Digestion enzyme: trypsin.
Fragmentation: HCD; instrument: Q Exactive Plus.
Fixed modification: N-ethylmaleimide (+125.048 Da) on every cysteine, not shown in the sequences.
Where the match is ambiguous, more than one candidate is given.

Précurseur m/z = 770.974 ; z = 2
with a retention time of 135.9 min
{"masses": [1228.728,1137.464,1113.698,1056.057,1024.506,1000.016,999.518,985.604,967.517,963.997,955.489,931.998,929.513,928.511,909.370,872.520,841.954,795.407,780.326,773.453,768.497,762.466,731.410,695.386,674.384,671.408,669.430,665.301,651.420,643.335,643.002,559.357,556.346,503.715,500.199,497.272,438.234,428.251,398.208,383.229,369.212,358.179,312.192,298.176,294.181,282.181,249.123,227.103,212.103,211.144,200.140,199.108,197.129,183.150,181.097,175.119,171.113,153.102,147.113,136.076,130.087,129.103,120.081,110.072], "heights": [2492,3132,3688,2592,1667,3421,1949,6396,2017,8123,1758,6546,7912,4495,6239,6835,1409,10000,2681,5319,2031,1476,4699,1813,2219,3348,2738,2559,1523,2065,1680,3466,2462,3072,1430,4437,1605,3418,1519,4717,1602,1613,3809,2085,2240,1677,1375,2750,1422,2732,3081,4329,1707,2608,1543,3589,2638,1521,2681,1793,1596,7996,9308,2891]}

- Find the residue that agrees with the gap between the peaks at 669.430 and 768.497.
  Spacing 99.067 -> valine (V), residue mass 99.068.

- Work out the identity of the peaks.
  y(1)+ (175.119), y(5)+ (559.357), y(6)+ (674.384), y(7)+ (773.453), y(8)+ (872.520), y(9)+ (985.604), y(10)+ (1113.698), y(11)+ (1228.728), y(12)++ (671.408), b(2)+ (200.140), b(4)+ (428.251), b(5)+ (556.346), b(6)+ (669.430), b(7)+ (768.497), b(6)-H2O+ (651.420), precursor-NH3++ (762.466)

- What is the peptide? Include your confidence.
    AKLDKLVVDLTVAR - very high

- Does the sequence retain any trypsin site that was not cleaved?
  After K2 and K5; 2 in total.

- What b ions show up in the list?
  b2, b4, b5, b6 and b7.

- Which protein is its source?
  Nucleoprotein TPR (Mgtor, A1Z8P9), residues 1550 to 1563.